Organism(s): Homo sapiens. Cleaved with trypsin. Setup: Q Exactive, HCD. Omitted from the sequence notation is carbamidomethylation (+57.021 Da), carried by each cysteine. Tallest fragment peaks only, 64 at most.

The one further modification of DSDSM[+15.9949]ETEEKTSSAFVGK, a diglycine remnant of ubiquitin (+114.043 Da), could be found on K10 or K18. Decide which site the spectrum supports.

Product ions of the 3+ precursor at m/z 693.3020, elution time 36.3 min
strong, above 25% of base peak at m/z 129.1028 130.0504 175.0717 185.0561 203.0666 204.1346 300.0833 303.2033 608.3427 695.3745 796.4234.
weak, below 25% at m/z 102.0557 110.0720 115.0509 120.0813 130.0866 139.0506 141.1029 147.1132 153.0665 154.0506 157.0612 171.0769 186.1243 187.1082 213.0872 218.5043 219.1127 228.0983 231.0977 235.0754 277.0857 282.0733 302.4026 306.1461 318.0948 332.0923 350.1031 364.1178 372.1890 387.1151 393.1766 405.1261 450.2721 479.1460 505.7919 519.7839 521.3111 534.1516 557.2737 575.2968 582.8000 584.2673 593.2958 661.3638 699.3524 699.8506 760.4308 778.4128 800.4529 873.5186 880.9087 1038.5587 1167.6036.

Putting the modification on K10 matches y2 at 204.1346, y3 at 303.2033 and y8 at 796.4234; putting it on K18 does not. The site is K10, and the peptide is written DSDSM[+15.9949]ETEEK[+114.0429]TSSAFVGK.

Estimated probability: 99%
What each peak is: immonium E = 102.0557, immonium F = 120.0813, y1-H2O = 129.1028, y1-NH3 = 130.0866, y1 = 147.1132, a2 = 175.0717, b2-H2O = 185.0561, y2-H2O = 186.1243, y2-NH3 = 187.1082, b2 = 203.0666, y2 = 204.1346, int(ET-H2O) = 213.0872, int(AF) = 219.1127, int(ET) = 231.0977, int(SM[+15.9949]) = 235.0754, int(M[+15.9949]E) = 277.0857, b3-H2O = 300.0833, y3 = 303.2033, int(SAF) = 306.1461, b3 = 318.0948, int(DSM[+15.9949]-H2O) = 332.0923, int(DSM[+15.9949]) = 350.1031, int(SM[+15.9949]E) = 364.1178, int(EK[+114.0429]) = 372.1890, b4-H2O = 387.1151, int(SSAF) = 393.1766, b4 = 405.1261, y4 = 450.2721, int(DSM[+15.9949]E) = 479.1460, y9(2+) = 519.7839, y5 = 521.3111, b5-H2O = 534.1516, y10-H2O(2+) = 575.2968, y6 = 608.3427, y7 = 695.3745, y12(2+) = 699.3524, y12(2+) iso1 = 699.8506, y8-H2O = 778.4128, y8 = 796.4234, y15(2+) = 880.9087, y9 = 1038.5587, y10 = 1167.6036